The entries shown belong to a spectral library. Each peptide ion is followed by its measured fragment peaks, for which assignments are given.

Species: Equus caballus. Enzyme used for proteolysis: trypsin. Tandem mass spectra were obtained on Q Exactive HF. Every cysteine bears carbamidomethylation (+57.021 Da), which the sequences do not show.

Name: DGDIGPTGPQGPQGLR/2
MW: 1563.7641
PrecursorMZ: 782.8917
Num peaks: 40
136.08 10
141.10 8
143.08 9
145.06 11 a2
155.08 58 internal GP
169.10 7
171.08 41
171.11 17 internal IG
173.06 24 b2
175.12 41 y1
187.07 8
196.44 37
199.11 10 internal PT
201.12 8
211.11 10
216.10 8
226.12 43 internal PQ
238.12 25 internal GPT-H2O
256.13 18 internal GPT
268.13 10
270.07 9 b3-H2O
283.14 18 internal GPQ
288.08 100 b3
303.54 9
303.56 11
345.10 19
345.23 20 y3
373.17 9
497.28 9
570.34 19 y5
627.36 63 y6
657.33 8
755.42 7 y7
823.48 9
852.47 77 y8
892.46 8 y9-NH3
909.49 88 y9
1010.54 46 y10
1107.59 78 y11
1164.61 94 y12
Confidence: almost certain